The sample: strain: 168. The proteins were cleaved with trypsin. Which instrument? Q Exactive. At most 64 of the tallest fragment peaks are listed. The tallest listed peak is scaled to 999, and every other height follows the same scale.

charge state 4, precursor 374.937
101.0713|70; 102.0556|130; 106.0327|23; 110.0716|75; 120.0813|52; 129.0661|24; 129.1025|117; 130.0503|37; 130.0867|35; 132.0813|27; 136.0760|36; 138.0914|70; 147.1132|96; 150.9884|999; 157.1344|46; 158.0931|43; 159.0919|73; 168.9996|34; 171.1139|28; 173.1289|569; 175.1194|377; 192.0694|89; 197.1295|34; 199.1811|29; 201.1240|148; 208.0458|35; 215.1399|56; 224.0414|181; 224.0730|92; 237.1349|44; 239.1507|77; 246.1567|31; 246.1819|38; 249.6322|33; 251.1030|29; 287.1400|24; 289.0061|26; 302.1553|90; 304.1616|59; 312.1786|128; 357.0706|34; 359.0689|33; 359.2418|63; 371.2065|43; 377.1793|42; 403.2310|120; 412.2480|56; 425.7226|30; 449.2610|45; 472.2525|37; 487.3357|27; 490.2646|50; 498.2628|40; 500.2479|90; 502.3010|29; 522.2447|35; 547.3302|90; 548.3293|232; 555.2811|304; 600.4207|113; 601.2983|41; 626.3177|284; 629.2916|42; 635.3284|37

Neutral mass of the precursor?
Take the m/z, subtract 1.00728, multiply what remains by 4, and you get 1495.719 Da.

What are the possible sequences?
VRDEEELAGWHR
Estimated probability: 0.99
Other possibilities: none close

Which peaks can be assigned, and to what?
175.1194 -> y1 | 312.1786 -> y2 | 498.2628 -> y3 | 249.6322 -> y3++ | 555.2811 -> y4 | 626.3177 -> y5 | 371.2065 -> b3 | 500.2479 -> b4 | 629.2916 -> b5 | 158.0931 -> y1-NH3 | 425.7226 -> y7-H2O++ | 239.1507 -> b2-NH3 | 472.2525 -> a4 | 601.2983 -> a5 | 102.0556 -> Imm-E | 110.0716 -> Imm-H | 159.0919 -> Imm-W

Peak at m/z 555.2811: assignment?
m/z 555.2811 is assigned as y4, that is, the last 4 residues (GWHR), charge 1+.